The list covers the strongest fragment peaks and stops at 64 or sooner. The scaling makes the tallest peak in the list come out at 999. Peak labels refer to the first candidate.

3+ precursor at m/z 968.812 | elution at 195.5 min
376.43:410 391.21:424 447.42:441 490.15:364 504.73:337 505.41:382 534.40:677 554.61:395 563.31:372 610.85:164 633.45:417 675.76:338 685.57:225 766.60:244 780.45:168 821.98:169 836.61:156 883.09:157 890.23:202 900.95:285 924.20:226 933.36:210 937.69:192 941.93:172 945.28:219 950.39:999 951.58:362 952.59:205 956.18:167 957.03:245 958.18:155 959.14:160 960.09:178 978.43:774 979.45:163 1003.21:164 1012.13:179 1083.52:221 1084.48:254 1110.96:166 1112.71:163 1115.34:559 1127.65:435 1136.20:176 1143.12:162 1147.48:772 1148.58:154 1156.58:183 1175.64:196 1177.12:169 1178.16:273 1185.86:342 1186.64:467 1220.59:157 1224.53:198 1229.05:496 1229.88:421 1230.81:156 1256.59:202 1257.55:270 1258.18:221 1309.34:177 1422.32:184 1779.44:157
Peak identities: 376.43 [y(1)], 447.42 [y(2)], 534.40 [y(3)], 633.45 [y(4)], 780.45 [y(5)], 978.43 [y(7)], 490.15 [y(7)++], 563.31 [y(8)++], 685.57 [y(10)++], 1112.71 [y(18)++], 1156.58 [y(19)++], 1185.86 [b(21)++], 959.14 [y(15)-H2O++], 1127.65 [b(20)-H2O++], 1177.12 [b(21)-H2O++], 1220.59 [b(22)-H2O++ or y(20)-H2O++], 979.45 [y(7) isotope]
Best candidate: ESETFSDSSPIEIIDEFPTFVSAK(tmt)
Confidence in the match: 99%
Other possibilities: n/a
PTMs: a TMT 6/10/11-plex tag on K24; Calculated monoisotopic mass: 2903.4167 Da; Bond coverage: 10 of 23; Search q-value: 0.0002; Protein match: Reticulon-4 (Rtn4, Q99P72); Position in protein: 831-854; Measured neutral mass: 2903.414 Da; Order taken from the database: E1-F5, D7-I14, D15-E16, P18-T19

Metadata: Sample origin: Mus musculus. Conditions of this sample: strain: C2C12; material: myoblast cells; treatment: APEX-galectin-1 proximity labeling; extract: streptavidin enrichment of biotinylated proteins. The digesting enzyme was trypsin. The fragmentation method was CID, and the measurements were made on Orbitrap Fusion. MS2 resolution: low (0.5 m/z tolerance).